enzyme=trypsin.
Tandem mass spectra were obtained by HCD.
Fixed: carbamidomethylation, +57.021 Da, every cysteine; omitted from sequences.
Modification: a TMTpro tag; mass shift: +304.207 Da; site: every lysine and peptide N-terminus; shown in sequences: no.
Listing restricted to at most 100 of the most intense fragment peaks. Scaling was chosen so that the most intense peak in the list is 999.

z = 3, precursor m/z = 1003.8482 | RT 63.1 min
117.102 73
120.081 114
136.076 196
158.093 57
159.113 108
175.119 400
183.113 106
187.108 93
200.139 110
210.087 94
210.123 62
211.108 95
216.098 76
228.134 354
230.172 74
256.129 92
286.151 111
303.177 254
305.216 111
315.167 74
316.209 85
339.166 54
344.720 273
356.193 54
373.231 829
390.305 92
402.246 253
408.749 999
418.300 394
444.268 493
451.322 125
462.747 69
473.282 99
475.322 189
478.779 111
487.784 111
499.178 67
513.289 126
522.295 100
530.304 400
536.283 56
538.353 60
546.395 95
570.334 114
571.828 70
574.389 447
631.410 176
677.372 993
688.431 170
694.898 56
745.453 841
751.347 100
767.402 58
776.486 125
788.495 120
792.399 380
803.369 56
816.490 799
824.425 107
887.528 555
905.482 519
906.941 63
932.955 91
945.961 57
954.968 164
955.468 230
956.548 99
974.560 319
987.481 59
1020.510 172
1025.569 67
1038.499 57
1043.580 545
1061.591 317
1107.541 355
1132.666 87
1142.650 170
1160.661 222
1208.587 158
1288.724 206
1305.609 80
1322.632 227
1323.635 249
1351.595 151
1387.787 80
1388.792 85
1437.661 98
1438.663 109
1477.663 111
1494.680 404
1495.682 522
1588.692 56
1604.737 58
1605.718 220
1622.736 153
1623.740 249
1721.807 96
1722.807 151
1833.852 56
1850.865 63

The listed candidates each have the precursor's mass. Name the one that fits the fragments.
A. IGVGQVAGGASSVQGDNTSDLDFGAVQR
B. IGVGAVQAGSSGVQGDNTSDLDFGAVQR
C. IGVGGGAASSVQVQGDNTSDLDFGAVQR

Best fit: C
Matched b and y fragment ions: 22 for A, 22 for B and 29 for C.

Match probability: 99%
Peak labels: 120.081 is immonium F | 158.093 is y1-NH3 | 159.113 is internal SV-CO | 175.119 is y1 | 187.108 is internal SV | 200.139 is internal VQ-CO | 216.098 is internal NT | 228.134 is internal VQ | 286.151 is y2-NH3 | 303.177 is y2 | 305.216 is tag ion | 315.167 is internal SVQ | 356.193 is internal QVQ | 390.305 is a1 | 402.246 is y3 | 418.300 is b1 | 473.282 is y4 | 475.322 is b2 | 530.304 is y5 | 546.395 is a3 | 574.389 is b3 | 631.410 is b4 | 677.372 is y6 | 688.431 is b5 | 745.453 is b6 | 788.495 is a7 | 792.399 is y7 | 816.490 is b7 | 887.528 is b8 | 905.482 is y8 | 956.548 is b9-H2O | 974.560 is b9 | 1020.510 is y9 | 1043.580 is b10-H2O | 1061.591 is b10 | 1107.541 is y10 | 1132.666 is a11 | 1142.650 is b11-H2O | 1160.661 is b11 | 1208.587 is y11 | 1288.724 is b12 | 1305.609 is y12-NH3 | 1322.632 is y12 | 1323.635 is y12+i | 1387.787 is b13 | 1388.792 is b13+i | 1437.661 is y13 | 1438.663 is y13+i | 1477.663 is y14-NH3 | 1494.680 is y14 | 1495.682 is y14+i | 1604.737 is y15-H2O | 1605.718 is y15-NH3 | 1622.736 is y15 | 1623.740 is y15+i | 1721.807 is y16 | 1722.807 is y16+i